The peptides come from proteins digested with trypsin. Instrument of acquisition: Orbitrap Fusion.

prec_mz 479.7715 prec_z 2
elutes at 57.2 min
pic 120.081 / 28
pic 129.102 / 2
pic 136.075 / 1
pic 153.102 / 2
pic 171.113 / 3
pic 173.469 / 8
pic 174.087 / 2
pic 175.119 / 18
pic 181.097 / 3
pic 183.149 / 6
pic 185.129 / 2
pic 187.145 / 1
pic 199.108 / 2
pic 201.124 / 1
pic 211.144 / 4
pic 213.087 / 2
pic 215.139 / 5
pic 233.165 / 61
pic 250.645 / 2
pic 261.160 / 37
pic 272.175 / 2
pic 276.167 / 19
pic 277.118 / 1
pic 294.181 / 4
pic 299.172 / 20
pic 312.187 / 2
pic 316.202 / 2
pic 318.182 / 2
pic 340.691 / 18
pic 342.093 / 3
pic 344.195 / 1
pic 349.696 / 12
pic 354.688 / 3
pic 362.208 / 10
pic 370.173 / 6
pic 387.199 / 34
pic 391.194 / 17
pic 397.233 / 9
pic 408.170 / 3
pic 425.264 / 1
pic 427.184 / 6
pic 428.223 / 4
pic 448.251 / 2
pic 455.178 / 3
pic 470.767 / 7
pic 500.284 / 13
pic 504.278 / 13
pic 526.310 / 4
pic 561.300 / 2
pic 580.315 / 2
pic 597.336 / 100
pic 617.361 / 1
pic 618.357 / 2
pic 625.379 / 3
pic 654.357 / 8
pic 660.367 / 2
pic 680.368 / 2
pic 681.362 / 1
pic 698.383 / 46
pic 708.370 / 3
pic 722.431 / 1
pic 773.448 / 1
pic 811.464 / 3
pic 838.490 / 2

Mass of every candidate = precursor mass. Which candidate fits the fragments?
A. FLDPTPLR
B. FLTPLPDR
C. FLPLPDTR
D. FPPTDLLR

B

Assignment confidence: firm, 99%
Fragment ions: Imm-F (120.08), internal TP-CO (171.11), y1 (175.12), internal TP-H2O (181.10), internal PL-CO (183.15), internal LT-CO (187.15), internal TP (199.11), internal PL (211.14), internal PD (213.09), internal LT (215.14), a2 (233.17), y4 2+ (250.65), b2 (261.16), y5 2+ (299.17), y6-H2O 2+ (340.69), b3-H2O (344.20), y6 2+ (349.70), b3 (362.21), y3-NH3 (370.17), y3 (387.20), y7-H2O 2+ (397.23), prec-H2O 2+ (470.77), y4 (500.28), y5-NH3 (580.32), y5 (597.34), y6-H2O (680.37), y6-NH3 (681.36), y6 (698.38), y7 (811.46)